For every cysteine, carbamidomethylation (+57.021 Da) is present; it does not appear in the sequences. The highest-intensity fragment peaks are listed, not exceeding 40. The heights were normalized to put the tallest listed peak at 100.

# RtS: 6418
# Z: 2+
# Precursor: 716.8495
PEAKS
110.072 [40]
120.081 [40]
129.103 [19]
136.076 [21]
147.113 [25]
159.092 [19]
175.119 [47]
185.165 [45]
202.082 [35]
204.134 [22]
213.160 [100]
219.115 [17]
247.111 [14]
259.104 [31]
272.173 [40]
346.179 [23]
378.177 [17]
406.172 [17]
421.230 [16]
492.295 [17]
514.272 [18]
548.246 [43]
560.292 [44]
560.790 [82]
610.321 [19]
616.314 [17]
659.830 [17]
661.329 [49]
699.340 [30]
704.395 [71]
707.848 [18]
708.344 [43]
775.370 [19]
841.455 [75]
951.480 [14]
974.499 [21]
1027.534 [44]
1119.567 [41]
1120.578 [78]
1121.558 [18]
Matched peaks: 175.119 = y1 +R, 704.395 = y6, 841.455 = y7 +H, 421.230 = y7++, 1027.534 = y8 +W, 514.272 = y8++, 616.314 = y10++ +GF, 659.830 = y11++ +S, 202.082 = b2 +NS, 259.104 = b3 +G, 406.172 = b4 +F, 378.177 = a4, 707.848 = precursor-H2O++, 708.344 = precursor-NH3++, 110.072 = H immonium, 120.081 = F immonium, 159.092 = W immonium
Proposed peptides: {"NSGFWHSTLIDR": "very strong, 99%"}
PTMs: none; Calculated mass: 1431.6895 Da; Error: -3.5 ppm; Bonds covered: 7 of 11; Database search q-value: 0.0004; Measured neutral mass: 1431.684 Da

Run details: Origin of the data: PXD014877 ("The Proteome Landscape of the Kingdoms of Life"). Experimental condition: organism: Gallus gallus; fraction: high-pH fraction 7. Digest: trypsin. The spectra come from Q Exactive, and fragmentation was by HCD.